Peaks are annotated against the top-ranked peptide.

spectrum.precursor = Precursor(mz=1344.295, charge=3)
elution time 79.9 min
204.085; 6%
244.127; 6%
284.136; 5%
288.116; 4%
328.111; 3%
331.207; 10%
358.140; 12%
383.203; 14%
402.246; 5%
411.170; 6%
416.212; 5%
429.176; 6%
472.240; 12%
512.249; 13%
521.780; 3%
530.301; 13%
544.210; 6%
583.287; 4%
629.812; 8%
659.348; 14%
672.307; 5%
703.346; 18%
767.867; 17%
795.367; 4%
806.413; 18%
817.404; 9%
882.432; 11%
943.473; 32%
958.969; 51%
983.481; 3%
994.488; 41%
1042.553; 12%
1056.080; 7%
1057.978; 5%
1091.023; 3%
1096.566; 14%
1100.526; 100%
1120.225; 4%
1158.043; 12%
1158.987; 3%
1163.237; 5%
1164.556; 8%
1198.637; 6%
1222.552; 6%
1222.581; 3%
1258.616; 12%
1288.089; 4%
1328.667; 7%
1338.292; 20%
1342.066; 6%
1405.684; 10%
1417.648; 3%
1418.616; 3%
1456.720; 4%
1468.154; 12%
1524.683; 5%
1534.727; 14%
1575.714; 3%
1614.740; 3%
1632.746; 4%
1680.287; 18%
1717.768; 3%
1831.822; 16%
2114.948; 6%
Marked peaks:
- 331.21: y3 +GVR
- 402.25: y4 +A
- 530.30: y5 +Q
- 659.35: y6 +E
- 806.41: y7 +F
- 943.47: y8 +H
- 472.24: y8^2
- 1042.55: y9 +V
- 521.78: y9^2
- 1258.62: y11 +SE
- 629.81: y11^2
- 1405.68: y12 +F
- 703.35: y12^2
- 1534.73: y13 +E
- 767.87: y13^2
- 817.40: y14^2 +V
- 958.97: y16^2 +PW
- 994.49: y17^2 +A
- 1100.53: y19^2 +PD
- 1158.04: y20^2 +D
- 1222.55: y21^2 +E
- 1288.09: y22^2 +M
- 1417.65: y24^2 +MQ
- 1468.15: y25^2 +T
- 1524.68: y26^2 +L
- 1680.29: y29^2 +PLT
- 358.14: b3 +C[Pyro-carbamidomethyl]IT
- 429.18: b4 +A
- 544.21: b5 +D
- 672.31: b6 +K
- 882.43: b8 +PL
- 983.48: b9 +T
- 1096.57: b10 +L
- 1328.67: b12 +TM
- 1456.72: b13 +Q
- 1831.82: b16 +MED
- 2114.95: b19 +PDA
- 1057.98: b19^2
- 411.17: b4-18
- 1338.29: prec-18^3
- 244.13: int DK
- 284.14: int PW
- 328.11: int DPD
- 416.21: int TADK
- 512.25: int PWVE
Best hit: C[Pyro-carbamidomethyl]ITADKPLTLTMQMEDPDAPWVEFSEVHFEQAGVR
Confidence: 0.70
Alternatives: another sequence or form, 0.30
Measured neutral mass: 4029.863 Da

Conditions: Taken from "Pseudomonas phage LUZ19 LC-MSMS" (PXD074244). Origin (species): Pseudomonas phage LUZ19. Proteins were subjected to digestion with trypsin. For these measurements the instrument was impact II.